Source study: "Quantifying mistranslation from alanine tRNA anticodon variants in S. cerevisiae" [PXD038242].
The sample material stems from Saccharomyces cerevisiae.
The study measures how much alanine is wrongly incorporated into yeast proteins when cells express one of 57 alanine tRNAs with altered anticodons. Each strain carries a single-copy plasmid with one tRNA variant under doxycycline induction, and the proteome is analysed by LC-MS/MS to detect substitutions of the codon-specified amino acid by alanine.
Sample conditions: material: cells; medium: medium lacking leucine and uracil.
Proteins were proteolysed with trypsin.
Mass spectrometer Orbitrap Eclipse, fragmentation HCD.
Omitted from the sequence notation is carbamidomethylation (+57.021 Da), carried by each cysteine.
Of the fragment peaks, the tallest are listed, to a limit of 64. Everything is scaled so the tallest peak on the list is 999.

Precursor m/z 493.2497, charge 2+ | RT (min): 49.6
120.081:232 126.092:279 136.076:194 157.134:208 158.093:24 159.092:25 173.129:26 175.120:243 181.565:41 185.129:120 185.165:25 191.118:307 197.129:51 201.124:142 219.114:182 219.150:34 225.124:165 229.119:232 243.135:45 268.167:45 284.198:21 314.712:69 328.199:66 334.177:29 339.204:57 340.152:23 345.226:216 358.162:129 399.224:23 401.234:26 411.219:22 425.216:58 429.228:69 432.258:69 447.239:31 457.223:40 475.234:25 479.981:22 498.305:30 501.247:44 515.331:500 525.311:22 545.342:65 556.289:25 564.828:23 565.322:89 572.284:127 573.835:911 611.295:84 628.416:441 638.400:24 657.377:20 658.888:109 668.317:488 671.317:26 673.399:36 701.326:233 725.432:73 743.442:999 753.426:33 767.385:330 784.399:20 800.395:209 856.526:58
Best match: AFVGWYSR 0.99
Molecular formula: C48H64N12O11 | Theoretical neutral mass: 984.4818 Da | Error: +3.1 ppm | Share of listed intensity explained: 25% | Cleavages seen: 5 of 7 | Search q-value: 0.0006 | Protein: mRNA transport regulator MTR10 (MTR10, Q99189) | Protein's organism: Saccharomyces cerevisiae
Assignments:
imm(F) 120.081
imm(Y) 136.076
y1-NH3 158.093
imm(W) 159.092
y1 175.120
a2 191.118
b2 219.114
y3 425.216
y4 611.295
y5 668.317
y6 767.385